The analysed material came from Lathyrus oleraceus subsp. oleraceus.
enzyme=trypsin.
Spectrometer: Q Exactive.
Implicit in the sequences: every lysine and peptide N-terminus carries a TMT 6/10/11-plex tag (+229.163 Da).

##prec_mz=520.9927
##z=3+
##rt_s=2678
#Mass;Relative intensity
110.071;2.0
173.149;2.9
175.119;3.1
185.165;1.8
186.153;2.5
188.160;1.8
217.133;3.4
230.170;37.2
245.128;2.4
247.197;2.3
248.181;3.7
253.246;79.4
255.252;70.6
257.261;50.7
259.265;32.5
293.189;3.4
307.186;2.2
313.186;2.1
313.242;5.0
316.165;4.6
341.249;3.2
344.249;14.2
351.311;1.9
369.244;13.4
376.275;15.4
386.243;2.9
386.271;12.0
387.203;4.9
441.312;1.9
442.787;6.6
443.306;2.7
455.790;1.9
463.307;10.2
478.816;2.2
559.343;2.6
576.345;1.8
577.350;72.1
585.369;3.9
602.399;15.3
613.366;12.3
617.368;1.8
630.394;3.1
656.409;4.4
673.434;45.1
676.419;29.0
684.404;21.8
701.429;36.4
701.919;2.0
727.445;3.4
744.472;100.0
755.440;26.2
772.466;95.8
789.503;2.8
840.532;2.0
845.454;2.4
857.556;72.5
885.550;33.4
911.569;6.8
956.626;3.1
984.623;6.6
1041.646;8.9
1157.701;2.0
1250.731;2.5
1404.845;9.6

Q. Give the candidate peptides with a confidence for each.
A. RPFAAIVGGSK
Probability: 0.99

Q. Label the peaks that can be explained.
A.
m/z 230.17: tag ion
m/z 307.19: b3-NH3 2+
m/z 316.17: internal PFA
m/z 376.28: y1
m/z 386.27: b1
m/z 387.20: internal PFAA
m/z 463.31: y2
m/z 559.34: y4-H2O
m/z 577.35: y4
m/z 602.40: a3
m/z 613.37: b3-NH3
m/z 630.39: b3
m/z 673.43: a4
m/z 676.42: y5
m/z 684.40: b4-NH3
m/z 701.43: b4
m/z 744.47: a5
m/z 755.44: b5-NH3
m/z 772.47: b5
m/z 789.50: y6
m/z 857.56: a6
m/z 885.55: b6
m/z 956.63: a7
m/z 984.62: b7
m/z 1041.65: b8

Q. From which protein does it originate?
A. phosphoglycerate kinase (KIW84_056895, A0A9D5AHE7, Pisum sativum), residues 425 to 435 (shared; other genes: 2).

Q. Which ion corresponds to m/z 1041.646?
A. The ion at m/z 1041.646 is b8, corresponding to the first 8 residues (RPFAAIVG), charge 1+.